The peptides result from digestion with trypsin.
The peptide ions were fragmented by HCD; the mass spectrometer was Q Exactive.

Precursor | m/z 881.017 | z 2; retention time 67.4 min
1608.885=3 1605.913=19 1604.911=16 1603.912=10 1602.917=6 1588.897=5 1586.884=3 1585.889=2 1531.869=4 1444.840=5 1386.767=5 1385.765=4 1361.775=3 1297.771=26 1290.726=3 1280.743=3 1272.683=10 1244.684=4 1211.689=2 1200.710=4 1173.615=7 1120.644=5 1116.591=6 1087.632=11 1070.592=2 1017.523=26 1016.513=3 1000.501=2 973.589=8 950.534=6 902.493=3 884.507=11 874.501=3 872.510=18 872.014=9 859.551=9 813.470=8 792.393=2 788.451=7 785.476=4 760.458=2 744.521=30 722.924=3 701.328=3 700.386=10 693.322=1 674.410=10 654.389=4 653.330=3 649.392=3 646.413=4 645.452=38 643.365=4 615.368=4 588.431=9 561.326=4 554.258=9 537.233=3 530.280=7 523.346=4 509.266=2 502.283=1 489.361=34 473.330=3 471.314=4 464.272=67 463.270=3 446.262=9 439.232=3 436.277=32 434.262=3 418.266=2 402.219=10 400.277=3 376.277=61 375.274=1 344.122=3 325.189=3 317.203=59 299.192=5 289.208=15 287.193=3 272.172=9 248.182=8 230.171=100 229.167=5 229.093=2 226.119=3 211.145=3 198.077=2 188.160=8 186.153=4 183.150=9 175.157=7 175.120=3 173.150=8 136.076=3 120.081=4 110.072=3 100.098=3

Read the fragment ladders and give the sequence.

The precursor ion (m/z 881.017, charge 2+) has a neutral mass of 1760.019 Da.

y-ion series, C-terminus onward, starting at 19.018 (water plus a proton):
y1 376.277: +357.259 = K(+229.16)
y2 489.361: +113.084 = L/I
y3 588.431: +99.070 = V
y4 645.452: +57.021 = G
y5 744.521: +99.069 = V
y6 859.551: +115.030 = D
y7 973.589: +114.038 = N
y8 1087.632: +114.043 = N
y9 1200.710: +113.078 = L/I
y10 1297.771: +97.061 = P
y11 1444.840: +147.069 = F
Gap from the last y ion to MH+: 316.19 = S with the terminal +229.16

b ladder, read from the N-terminal end, beginning with a proton (1.007):
b1 317.203: +316.196 = S with the terminal +229.16
b2 464.272: +147.069 = F
b3 561.326: +97.054 = P
b4 674.410: +113.084 = L/I
b5 788.451: +114.041 = N
b6 902.493: +114.042 = N
b7 1017.523: +115.030 = D
b8 1116.591: +99.068 = V
b9 1173.615: +57.024 = G
b10 1272.683: +99.068 = V
b11 1385.765: +113.082 = L/I
Spacing between the final b ion and MH+ minus water: 357.25 = K(+229.16)

The sequence assigned to this spectrum is [TMT6plex]-SFPLNNDVGVLK[TMT6plex], and its computed mass is 1760.024 Da. The ladders do not distinguish L from I.

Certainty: 0.99
Assignments:
mz,ion
120.081,imm. F
183.150,PL-CO internal
211.145,PL internal
229.093,NN internal
230.171,tag ion
289.208,a1
317.203,b1
325.189,PLN internal
344.122,NND internal
376.277,y1
436.277,a2
439.232,PLNN internal
446.262,b2-H2O
464.272,b2
489.361,y2
554.258,PLNND internal
561.326,b3
588.431,y3
645.452,y4
646.413,a4
649.392,y10²⁺
653.330,PLNNDV internal
674.410,b4
722.924,y11²⁺
744.521,y5
760.458,a5
788.451,b5
859.551,y6
872.014,precursor-H2O²⁺
872.510,precursor-NH3²⁺
874.501,a6
902.493,b6
973.589,y7
1000.501,b7-NH3
1017.523,b7
1087.632,y8
1116.591,b8
1173.615,b9
1200.710,y9
1244.684,a10
1272.683,b10
1280.743,y10-NH3
1297.771,y10
1385.765,b11
1386.767,b11 iso1
1444.840,y11
Further peaks fit a co-eluting peptide: [TMT6plex]-GDQIGIAPQMFK[TMT6plex] [z=2] - b2 402.219, y2 523.346, b3 530.280, b4 643.365, y3 654.389, b5 700.386, b6 813.470, b7 884.507, y6 950.534, y8 1120.644